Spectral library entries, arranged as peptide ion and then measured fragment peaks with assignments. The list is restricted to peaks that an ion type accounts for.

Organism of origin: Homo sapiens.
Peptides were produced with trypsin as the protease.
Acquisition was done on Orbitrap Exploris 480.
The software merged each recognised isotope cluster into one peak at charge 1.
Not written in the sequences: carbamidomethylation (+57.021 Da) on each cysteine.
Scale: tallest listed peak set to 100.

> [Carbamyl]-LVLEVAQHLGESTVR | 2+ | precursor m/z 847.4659
1693.925  100 (p)
1097.576  20 (y10)
1026.528  16 (y9)
1196.643  14 (y11)
898.478  13 (y8)
1325.686  13 (y12)
1438.773  11 (y13)
256.167  11 (b2)
498.295  10 (b4)
175.120  9 (y1)
648.335  8 (y6)
369.251  8 (b3)
1537.839  6 (y14)
597.366  5 (b5)
157.098  4 (b1)
437.218  4 (int(HLGE))
1046.608  3 (b9)
342.205  3 (int(VLE))
462.269  3 (y4)
1009.517  3 (y9-NH3)
668.401  2 (b6)
933.525  2 (b8)
1232.668  2 (b11)
1080.543  2 (y10-NH3)
P(correct): 0.85